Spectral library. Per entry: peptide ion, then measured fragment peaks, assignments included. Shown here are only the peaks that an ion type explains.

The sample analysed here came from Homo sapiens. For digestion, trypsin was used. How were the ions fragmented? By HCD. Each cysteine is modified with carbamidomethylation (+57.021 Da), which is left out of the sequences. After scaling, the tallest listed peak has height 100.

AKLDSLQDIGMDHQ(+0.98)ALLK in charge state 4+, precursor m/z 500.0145
110.072:5 <immonium H>
129.102:48 <y1-H2O>
130.087:18 <y1-NH3>
147.113:39 <y1>
183.114:5 <b2-NH3>
199.181:10 <internal LL-CO>
200.140:18 <b2>
201.124:50 <internal SL>
227.176:6 <internal LL>
229.118:14 <internal LD>
244.094:16 <internal QD>
260.197:20 <y2>
286.140:13 <internal DIG>
355.714:6 <y6(2+)>
413.228:12 <y7(2+)>
428.251:14 <b4>
444.319:5 <y4>
451.230:14 <internal HQ(+0.98)AL>
497.269:21 <b5-H2O>
507.259:100 <y9(2+)>
515.282:52 <b5>
563.801:31 <y10(2+)>
573.366:5 <y5>
621.314:34 <y11(2+)>
628.366:29 <b6>
676.341:29 <y12-H2O(2+)>
676.833:43 <y12-NH3(2+)>
710.423:17 <y6>
825.446:15 <y7>
871.460:21 <b8>
1013.513:27 <y9>
Match probability: 0.99